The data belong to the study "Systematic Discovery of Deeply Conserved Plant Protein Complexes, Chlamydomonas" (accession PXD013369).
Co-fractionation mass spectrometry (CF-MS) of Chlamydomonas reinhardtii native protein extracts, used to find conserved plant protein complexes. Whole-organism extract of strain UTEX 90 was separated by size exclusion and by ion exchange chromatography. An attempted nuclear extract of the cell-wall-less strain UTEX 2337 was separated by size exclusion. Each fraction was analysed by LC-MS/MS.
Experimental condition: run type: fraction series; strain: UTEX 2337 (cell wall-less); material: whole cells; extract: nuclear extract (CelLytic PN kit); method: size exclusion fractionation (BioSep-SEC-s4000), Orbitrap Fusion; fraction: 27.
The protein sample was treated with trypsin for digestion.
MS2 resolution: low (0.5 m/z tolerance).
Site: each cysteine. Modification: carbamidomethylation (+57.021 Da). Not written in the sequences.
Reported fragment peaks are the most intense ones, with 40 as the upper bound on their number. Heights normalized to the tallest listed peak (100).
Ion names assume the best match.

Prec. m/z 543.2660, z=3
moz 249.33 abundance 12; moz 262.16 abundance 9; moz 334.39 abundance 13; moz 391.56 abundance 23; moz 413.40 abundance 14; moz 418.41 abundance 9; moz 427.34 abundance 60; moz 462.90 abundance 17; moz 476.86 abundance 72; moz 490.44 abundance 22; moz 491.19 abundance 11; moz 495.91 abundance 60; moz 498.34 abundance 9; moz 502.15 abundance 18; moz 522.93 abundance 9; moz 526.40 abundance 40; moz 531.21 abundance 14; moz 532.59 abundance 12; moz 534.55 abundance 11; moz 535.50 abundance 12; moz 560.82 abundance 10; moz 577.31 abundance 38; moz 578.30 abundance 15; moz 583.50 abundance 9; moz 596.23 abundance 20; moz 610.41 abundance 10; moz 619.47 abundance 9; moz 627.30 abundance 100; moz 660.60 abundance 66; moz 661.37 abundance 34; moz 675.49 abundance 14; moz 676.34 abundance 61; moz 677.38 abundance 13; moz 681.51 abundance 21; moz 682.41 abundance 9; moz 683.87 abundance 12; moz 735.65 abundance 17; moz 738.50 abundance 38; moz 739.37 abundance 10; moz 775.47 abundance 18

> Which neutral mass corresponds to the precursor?
Take the m/z, subtract 1.00728, multiply what remains by 3, and you get 1626.776 Da.

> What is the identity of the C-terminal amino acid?
R, that is, arginine.

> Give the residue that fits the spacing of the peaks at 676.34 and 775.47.
Observed difference: 99.13. Matching residue: valine (V). Residue mass: 99.07.

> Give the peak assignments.
262.16 (y2 +SR), 490.44 (y4 +VE), 577.31 (y5 +S), 676.34 (y6 +V), 775.47 (y7 +V), 735.65 (y13++), 427.34 (b8++), 476.86 (b9++ +V), 526.40 (b10++ +V), 619.47 (b12++ +SV), 683.87 (b13++ +E), 627.30 (b6-H2O), 418.41 (b8-H2O++), 578.30 (y5 iso1), 677.38 (y6 iso1)

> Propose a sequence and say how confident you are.
SASHFDHAVVSVESR, 99%

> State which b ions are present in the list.
b8, b9, b10, b12 and b13.

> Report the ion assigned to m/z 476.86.
The ion b9++ accounts for m/z 476.86: the first 9 residues (SASHFDHAV), charge 2+.

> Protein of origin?
Cupin type-2 domain-containing protein (CHLRE_06g290000v5, A0A2K3DQ72), residues 69 to 83.